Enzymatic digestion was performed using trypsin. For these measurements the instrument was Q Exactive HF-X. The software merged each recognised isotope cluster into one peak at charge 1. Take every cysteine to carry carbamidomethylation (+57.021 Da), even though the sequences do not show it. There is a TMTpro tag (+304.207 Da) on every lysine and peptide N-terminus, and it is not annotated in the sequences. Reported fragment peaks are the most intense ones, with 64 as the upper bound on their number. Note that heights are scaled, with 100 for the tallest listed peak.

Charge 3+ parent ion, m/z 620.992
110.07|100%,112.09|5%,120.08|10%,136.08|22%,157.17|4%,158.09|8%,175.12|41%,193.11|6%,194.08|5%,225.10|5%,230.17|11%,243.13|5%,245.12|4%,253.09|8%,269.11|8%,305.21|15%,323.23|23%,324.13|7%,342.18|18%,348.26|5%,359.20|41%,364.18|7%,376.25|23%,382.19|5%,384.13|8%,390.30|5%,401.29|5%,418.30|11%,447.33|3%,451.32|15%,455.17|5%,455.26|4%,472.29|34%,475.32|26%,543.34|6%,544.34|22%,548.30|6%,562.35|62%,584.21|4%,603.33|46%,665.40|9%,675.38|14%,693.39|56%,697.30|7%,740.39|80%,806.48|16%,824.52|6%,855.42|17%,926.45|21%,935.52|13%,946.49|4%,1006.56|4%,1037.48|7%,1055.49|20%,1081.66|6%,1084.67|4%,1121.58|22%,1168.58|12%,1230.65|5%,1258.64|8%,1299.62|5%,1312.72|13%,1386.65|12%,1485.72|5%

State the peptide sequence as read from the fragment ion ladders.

With m/z 620.992 and charge 3+, the precursor has a neutral mass of 1859.954 Da.

y series, reading in from the C-terminus, initial value water plus a proton (19.018):
y1 175.12: +156.10 = R
y3 359.20: +184.08 = a gap, perhaps P + S
y4 472.29: +113.09 = L/I
y5 603.33: +131.04 = M
y6 740.39: +137.06 = H
y7 855.42: +115.03 = D
y8 926.45: +71.03 = A
y9 1055.49: +129.04 = E
y10 1168.58: +113.09 = L/I
y11 1299.62: +131.04 = M
y12 1386.65: +87.03 = S
y13 1485.72: +99.07 = V
Between the last y ion and the whole peptide (MH+): 375.24 = A with the terminal +304.21

b ladder from the N-terminus, baseline proton = 1.007:
b1 376.25: +375.24 = A with the terminal +304.21
b2 475.32: +99.07 = V
b3 562.35: +87.03 = S
b4 693.39: +131.04 = M
b5 806.48: +113.09 = L/I
b6 935.52: +129.04 = E
b7 1006.56: +71.04 = A
b8 1121.58: +115.02 = D
b9 1258.64: +137.06 = H

What the steps support is AVSMLEADHML<gap 184.08>R; they leave the rest open. L stands for leucine or isoleucine, which have the same mass.

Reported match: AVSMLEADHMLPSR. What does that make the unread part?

184.08 Da is PS, whose residues add up to 184.085.
The whole peptide comes to 1859.956 Da, against 1859.954 measured.

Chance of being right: 0.99
Labelled peaks:
110.07	imm. H
740.39	y6
562.35	b3
693.39	b4
603.33	y5
175.12	y1
359.20	y3
472.29	y4
475.32	b2
376.25	b1
1121.58	b8
544.34	b3-H2O
926.45	y8
1055.49	y9
342.18	y3-NH3
855.42	y7
806.48	b5
305.21	whole tag
675.38	b4-H2O
935.52	b6
1386.65	y12
1168.58	y10
665.40	a4
269.11	HM internal
253.09	DH internal
384.13	DHM internal
1258.64	b9
158.09	y1-NH3
324.13	ADH internal
1037.48	y9-H2O
243.13	LE internal
1230.65	a9
112.09	imm. R-NH3
225.10	DH-CO internal
348.26	a1
1299.62	y11
1485.72	y13
382.19	HML internal
455.17	ADHM internal
245.12	y2-NH3
1006.56	b7
455.26	y4-NH3
447.33	a2